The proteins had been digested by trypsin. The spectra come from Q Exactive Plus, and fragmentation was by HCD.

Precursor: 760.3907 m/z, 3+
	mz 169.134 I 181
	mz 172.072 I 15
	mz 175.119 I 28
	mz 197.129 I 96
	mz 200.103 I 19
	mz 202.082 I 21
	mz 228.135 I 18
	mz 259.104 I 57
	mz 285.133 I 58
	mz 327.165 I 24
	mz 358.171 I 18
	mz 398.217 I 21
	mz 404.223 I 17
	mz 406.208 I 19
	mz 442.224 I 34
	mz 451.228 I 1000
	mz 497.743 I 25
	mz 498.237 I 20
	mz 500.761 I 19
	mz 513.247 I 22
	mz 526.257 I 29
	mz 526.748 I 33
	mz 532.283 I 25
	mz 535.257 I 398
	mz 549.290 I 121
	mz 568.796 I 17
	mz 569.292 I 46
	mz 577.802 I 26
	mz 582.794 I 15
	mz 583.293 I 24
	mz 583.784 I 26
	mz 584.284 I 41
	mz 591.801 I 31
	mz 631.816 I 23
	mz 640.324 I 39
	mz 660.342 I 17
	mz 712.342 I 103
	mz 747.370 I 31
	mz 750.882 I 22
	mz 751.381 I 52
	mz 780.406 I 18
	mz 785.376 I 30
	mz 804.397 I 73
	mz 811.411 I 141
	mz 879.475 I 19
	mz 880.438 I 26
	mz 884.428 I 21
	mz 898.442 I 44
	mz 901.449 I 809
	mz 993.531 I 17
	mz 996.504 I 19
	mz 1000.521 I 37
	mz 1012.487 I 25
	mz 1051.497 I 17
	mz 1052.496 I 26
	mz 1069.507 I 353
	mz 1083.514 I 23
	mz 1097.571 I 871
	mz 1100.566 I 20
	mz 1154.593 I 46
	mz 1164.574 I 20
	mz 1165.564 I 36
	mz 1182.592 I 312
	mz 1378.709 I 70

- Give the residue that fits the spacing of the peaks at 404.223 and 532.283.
  The two peaks differ by 128.060; this matches glutamine (Q), residue mass 128.059.

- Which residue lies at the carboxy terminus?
  Arginine, i.e. R.

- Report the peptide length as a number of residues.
  It contains 22 residues.

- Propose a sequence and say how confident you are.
  1. FHLDAQVSNGLPVPGSQQSAAR, probability 99%

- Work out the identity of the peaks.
  - internal PV-CO, 169.134
- internal NG, 172.072
- y(1), 175.119
- internal PV, 197.129
- internal AQ, 200.103
- internal SN, 202.082
- internal QV, 228.135
- internal SNG, 259.104
- b(2), 285.133
- internal VSNG, 358.171
- b(3), 398.217
- y(4), 404.223
- b(7)++, 406.208
- y(9)-H2O++, 442.224
- y(9)++, 451.228
- b(9)-H2O++, 497.743
- b(9)-NH3++, 498.237
- y(10)++, 500.761
- b(4), 513.247
- b(10)-H2O++, 526.257
- b(10)-NH3++, 526.748
- y(5), 532.283
- b(10)++, 535.257
- y(11)++, 549.290
- b(11)-H2O++, 582.794
- b(11)-NH3++, 583.293
- b(5), 584.284
- b(11)++, 591.801
- b(12)-NH3++, 631.816
- b(12)++, 640.324
- y(6), 660.342
- b(6), 712.342
- y(7), 747.370
- y(8), 804.397
- b(7), 811.411
- b(8)-H2O, 880.438
- y(9)-NH3, 884.428
- b(8), 898.442
- y(9), 901.449
- y(10), 1000.521
- b(9), 1012.487
- b(10)-H2O, 1051.497
- b(10), 1069.507
- y(11), 1097.571
- a(11), 1154.593
- b(11)-H2O, 1164.574
- b(11)-NH3, 1165.564
- b(11), 1182.592
- b(13), 1378.709